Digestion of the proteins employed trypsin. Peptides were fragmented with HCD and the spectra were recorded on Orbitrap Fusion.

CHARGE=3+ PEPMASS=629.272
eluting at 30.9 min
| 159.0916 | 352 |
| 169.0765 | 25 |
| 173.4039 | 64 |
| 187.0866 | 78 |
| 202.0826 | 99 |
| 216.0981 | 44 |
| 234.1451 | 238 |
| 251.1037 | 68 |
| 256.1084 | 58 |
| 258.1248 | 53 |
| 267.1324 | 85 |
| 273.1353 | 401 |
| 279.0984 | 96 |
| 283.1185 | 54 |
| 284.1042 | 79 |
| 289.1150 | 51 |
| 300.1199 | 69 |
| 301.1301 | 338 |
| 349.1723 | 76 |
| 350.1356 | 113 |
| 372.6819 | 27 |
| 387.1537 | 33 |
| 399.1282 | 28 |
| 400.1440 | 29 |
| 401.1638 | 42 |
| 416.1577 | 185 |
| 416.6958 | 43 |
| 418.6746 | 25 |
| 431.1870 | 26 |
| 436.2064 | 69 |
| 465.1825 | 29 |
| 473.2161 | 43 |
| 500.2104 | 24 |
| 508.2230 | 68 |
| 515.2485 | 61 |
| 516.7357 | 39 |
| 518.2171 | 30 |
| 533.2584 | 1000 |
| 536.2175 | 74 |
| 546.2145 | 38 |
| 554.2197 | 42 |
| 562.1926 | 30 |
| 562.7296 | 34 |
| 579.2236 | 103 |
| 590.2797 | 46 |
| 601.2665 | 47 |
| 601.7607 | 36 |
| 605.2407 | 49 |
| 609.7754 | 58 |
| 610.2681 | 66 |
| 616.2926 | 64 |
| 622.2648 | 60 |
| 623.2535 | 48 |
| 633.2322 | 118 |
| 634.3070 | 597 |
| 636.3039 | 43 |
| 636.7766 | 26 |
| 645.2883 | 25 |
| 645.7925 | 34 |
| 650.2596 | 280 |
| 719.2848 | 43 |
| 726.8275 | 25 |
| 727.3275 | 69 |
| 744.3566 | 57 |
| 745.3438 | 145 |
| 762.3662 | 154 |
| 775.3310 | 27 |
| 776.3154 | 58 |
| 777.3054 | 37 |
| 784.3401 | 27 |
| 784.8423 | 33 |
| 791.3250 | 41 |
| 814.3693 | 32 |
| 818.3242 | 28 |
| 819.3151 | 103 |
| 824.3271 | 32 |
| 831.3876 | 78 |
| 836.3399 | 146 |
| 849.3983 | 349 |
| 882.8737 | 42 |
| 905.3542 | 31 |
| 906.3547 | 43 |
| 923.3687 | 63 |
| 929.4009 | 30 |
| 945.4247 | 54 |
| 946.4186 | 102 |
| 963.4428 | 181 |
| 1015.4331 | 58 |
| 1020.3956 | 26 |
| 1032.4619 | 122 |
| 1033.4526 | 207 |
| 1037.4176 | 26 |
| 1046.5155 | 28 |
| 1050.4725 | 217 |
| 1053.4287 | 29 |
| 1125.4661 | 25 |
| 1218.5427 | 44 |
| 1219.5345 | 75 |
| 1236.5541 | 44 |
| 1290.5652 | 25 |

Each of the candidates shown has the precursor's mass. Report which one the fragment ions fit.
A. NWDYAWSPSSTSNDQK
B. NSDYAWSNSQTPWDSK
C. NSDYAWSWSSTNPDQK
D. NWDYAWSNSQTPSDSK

D

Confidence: confident
Interpreted peaks: {"y2": 234.1451, "y3": 349.1723, "y4": 436.2064, "y5": 533.2584, "y5²⁺": 267.1324, "y6": 634.3070, "y7": 762.3662, "y8": 849.3983, "y9": 963.4428, "y10": 1050.4725, "y11": 1236.5541, "b2": 301.1301, "b3": 416.1577, "b4": 579.2236, "b5": 650.2596, "b6": 836.3399, "b7": 923.3687, "b8": 1037.4176, "y5-H2O": 515.2485, "y5-H2O²⁺": 258.1248, "y6-H2O": 616.2926, "y7-H2O": 744.3566, "y7-NH3": 745.3438, "y7-H2O²⁺": 372.6819, "y8-H2O": 831.3876, "y9-H2O": 945.4247, "y9-NH3": 946.4186, "y9-H2O²⁺": 473.2161, "y10-H2O": 1032.4619, "y10-NH3": 1033.4526, "y10-H2O²⁺": 516.7357, "y11-H2O": 1218.5427, "y11-NH3": 1219.5345, "y11-H2O²⁺": 609.7754, "y11-NH3²⁺": 610.2681, "y12-NH3": 1290.5652, "y12-H2O²⁺": 645.2883, "y12-NH3²⁺": 645.7925, "y13-H2O²⁺": 726.8275, "y14-H2O²⁺": 784.3401, "b2-H2O": 283.1185, "b2-NH3": 284.1042, "b3-NH3": 399.1282, "b4-NH3": 562.1926, "b5-NH3": 633.2322, "b6-H2O": 818.3242, "b6-NH3": 819.3151, "b7-H2O": 905.3542, "b8-NH3": 1020.3956, "a2": 273.1353, "a5": 622.2648, "internal SN": 202.0826, "internal SQ": 216.0981, "internal DY-CO": 251.1037, "internal DY": 279.0984, "internal SNS": 289.1150, "internal PSD": 300.1199, "internal DYA": 350.1356, "internal PSDS": 387.1537, "internal NSQT": 431.1870, "internal WDY": 465.1825, "internal YAWS": 508.2230, "internal WDYA": 536.2175, "Imm-W": 159.0916, "y14-H2O²⁺ iso1": 784.8423}